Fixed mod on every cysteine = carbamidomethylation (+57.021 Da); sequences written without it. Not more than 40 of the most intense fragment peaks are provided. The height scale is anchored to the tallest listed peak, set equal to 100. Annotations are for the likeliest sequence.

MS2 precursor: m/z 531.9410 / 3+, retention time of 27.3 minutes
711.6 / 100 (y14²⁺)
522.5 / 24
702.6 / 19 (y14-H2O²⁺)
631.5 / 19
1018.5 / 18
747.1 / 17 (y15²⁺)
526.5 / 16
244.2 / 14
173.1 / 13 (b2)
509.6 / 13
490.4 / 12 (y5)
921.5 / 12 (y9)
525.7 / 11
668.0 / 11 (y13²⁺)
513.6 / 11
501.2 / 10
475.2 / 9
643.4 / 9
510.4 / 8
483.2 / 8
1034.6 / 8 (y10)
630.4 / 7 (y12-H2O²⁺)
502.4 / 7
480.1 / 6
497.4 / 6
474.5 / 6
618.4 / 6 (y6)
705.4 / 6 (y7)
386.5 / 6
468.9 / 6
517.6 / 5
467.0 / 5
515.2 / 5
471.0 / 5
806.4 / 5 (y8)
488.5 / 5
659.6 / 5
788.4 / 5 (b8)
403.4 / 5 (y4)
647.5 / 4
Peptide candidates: {"TASGDKLDTSQSGKAK": "99%"}
Modifications: none; Chemical formula: C64H112N20O27; Intensity explained: 48%; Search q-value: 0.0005; Taxon: Pogona vitticeps; Neutral mass: 1592.801 Da; Residues whose order the peaks leave open: G4-K6, G13-K16

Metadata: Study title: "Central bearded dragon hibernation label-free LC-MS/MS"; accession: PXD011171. The origin of the sample is Pogona vitticeps. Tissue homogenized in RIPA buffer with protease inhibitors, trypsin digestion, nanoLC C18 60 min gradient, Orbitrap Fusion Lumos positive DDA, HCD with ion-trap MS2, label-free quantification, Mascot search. enzyme=trypsin. Which instrument? Orbitrap Fusion Lumos. Fragment masses are of low resolution, good to about 0.5 m/z.